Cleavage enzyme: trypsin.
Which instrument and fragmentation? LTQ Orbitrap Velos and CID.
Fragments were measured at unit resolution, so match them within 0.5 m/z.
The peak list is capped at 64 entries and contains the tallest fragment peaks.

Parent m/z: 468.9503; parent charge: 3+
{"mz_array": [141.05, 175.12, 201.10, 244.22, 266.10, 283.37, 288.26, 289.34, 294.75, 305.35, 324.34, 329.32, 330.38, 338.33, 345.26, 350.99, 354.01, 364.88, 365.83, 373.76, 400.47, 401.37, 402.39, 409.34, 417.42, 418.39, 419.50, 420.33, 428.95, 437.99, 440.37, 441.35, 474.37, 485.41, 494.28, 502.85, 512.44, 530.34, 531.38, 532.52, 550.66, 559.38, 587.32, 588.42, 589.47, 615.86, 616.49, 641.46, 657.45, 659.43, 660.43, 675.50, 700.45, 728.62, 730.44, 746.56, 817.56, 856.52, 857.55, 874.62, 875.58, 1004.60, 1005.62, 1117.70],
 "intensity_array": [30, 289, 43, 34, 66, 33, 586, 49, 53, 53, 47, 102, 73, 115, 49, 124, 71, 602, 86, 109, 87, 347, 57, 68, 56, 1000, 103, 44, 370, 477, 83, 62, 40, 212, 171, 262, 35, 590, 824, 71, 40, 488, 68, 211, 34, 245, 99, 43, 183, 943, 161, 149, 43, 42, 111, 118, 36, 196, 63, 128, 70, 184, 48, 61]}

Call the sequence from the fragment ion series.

Precursor m/z = 468.9503, charge = 3+, neutral mass = 1403.829 Da.

y series | from C-terminus | start H2O + H+ (19.018):
y1 175.12: +156.10 = R
y2 288.26: +113.14 = L/I
y3 401.37: +113.11 = L/I
y4 530.34: +128.97 = E
y5 659.43: +129.09 = E
y6 730.44: +71.01 = A
y7 817.56: +87.12 = S
y8 874.62: +57.06 = G
Whole peptide (MH+) minus the last y ion: 530.22 = a gap, perhaps E + P, or L/I + L/I, after taking off the terminal +304.21

b ladder, starting at 1.007 for a proton, read from the N-terminus:
b1 418.39: +417.38 = L/I with the terminal +304.21
b2 531.38: +112.99 = L/I
b3 588.42: +57.04 = G
b4 675.50: +87.08 = S
b5 746.56: +71.06 = A
b6 875.58: +129.02 = E
b7 1004.60: +129.02 = E
b8 1117.70: +113.10 = L/I
Gap from the last b ion to MH+ - H2O: 269.13 = a gap, perhaps L/I + R

Record: peptide (itraq8)-LIGSAEELIR, matched; mass 1403.829 Da, calculated. Caveat: nothing in these steps tells L from I.

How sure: confident, 99%
Peak identities: 175.12 y_1 | 288.26 y_2 | 401.37 y_3 | 530.34 y_4 | 659.43 y_5 | 730.44 y_6 | 817.56 y_7 | 409.34 y_7 2+ | 874.62 y_8 | 437.99 y_8 2+ | 494.28 y_9 2+ | 418.39 b_1 | 531.38 b_2 | 588.42 b_3 | 675.50 b_4 | 338.33 b_4 2+ | 746.56 b_5 | 373.76 b_5 2+ | 875.58 b_6 | 1004.60 b_7 | 502.85 b_7 2+ | 1117.70 b_8 | 559.38 b_8 2+ | 615.86 b_9 2+ | 512.44 y_4-H2O | 400.47 y_7-H2O 2+ | 856.52 y_8-H2O | 428.95 y_8-H2O 2+ | 485.41 y_9-H2O 2+ | 657.45 b_4-H2O | 364.88 b_5-H2O 2+ | 402.39 y_3 isotope | 419.50 b_1 isotope | 532.52 b_2 isotope | 589.47 b_3 isotope | 660.43 y_5 isotope | 1005.62 b_7 isotope